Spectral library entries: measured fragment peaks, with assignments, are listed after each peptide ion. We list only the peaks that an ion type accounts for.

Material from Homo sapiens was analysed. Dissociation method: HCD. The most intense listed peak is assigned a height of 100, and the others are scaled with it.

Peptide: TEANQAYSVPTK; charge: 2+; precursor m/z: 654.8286
129.102;5 y1-H2O
130.087;4 y1-NH3
147.113;13 y1
173.093;12 int(EA-CO)
183.077;7 int(EA-H2O)
200.104;6 int(QA)
201.087;5 int(EA)
203.103;45 a2
231.098;56 b2
248.161;6 y2
284.125;4 b3-H2O
302.136;7 b3
314.148;12 int(ANQ)
327.204;6 y3-H2O
345.214;100 y3
444.283;12 y4
531.314;15 y5
694.376;33 y6
765.419;37 y7
876.449;7 y8-NH3
893.471;17 y8
1007.520;5 y9
1061.525;5 y10-NH3
1078.551;31 y10
Confidence in the match: 0.99

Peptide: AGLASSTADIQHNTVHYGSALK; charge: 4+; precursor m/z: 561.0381
110.072;25 Imm-H
129.066;26 b2
129.103;21 y1-H2O
130.087;21 y1-NH3
131.082;18 int(AS-CO)
143.118;39 int(GL-CO)
147.077;17 int(SS-CO)
147.113;30 y1
157.134;21 int(LA-CO)
159.077;24 int(AS)
171.077;15 int(ST-H2O)
171.113;24 int(GL)
175.072;15 int(SS)
185.129;19 int(LA)
189.088;13 int(ST)
242.151;100 b3
285.193;20 a4
288.120;16 int(TAD)
313.188;18 b4
388.210;25 y7++
475.289;32 y5
551.952;20 y15+++
552.286;23 y15+++ M+1
585.633;23 y16+++
585.969;28 y16+++ M+1
613.820;51 y11++
614.646;38 y17+++
638.355;52 y6
643.655;55 y18+++
667.334;34 y19+++
668.846;22 y12-H2O++
669.339;42 y12-NH3++
677.849;18 y12++
734.393;39 y13++
775.413;60 y7
783.392;14 y14-NH3++
791.904;84 y14++
827.422;87 y15++
874.477;13 y8
877.948;65 y16++
921.464;41 y17++
921.964;57 y17++ M+1
964.974;23 y18++
965.480;36 y18++ M+1
975.525;14 y9
1089.573;27 y10
1226.627;23 y11
Confidence in the match: 0.99

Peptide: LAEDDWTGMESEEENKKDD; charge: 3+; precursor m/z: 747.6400
157.134;100 a2
159.093;42 Imm-W
173.093;11 int(AE-CO)
185.129;88 b2
201.088;15 int(AE)
227.067;5 int(ED-H2O)
245.077;4 int(ED)
257.197;4 int(KK)
302.114;6 int(DW)
314.172;14 b3
316.115;6 int(AED)
342.096;6 int(EDD-H2O)
360.105;13 int(EDD)
377.171;19 y3
417.141;4 int(DDW)
431.143;9 int(AEDD)
505.263;5 y4
518.190;12 int(DDWT)
619.312;14 y5
705.788;49 y12++
730.328;5 y6-H2O
756.315;75 y13++
840.845;6 y14-NH3++
841.348;10 y14-NH3++ M+1
849.359;47 y14++
877.399;15 y7
897.863;12 y15-H2O++
906.874;31 y15++
955.382;10 y16-H2O++
964.383;45 y16++
1006.435;6 y8
1019.905;37 y17-H2O++
1028.905;96 y17++
1055.421;5 y18-H2O++
1064.426;69 y18++
1093.466;30 y9
1222.523;16 y10
1353.552;11 y11
1410.588;34 y12
1511.613;17 y13
Confidence in the match: 0.90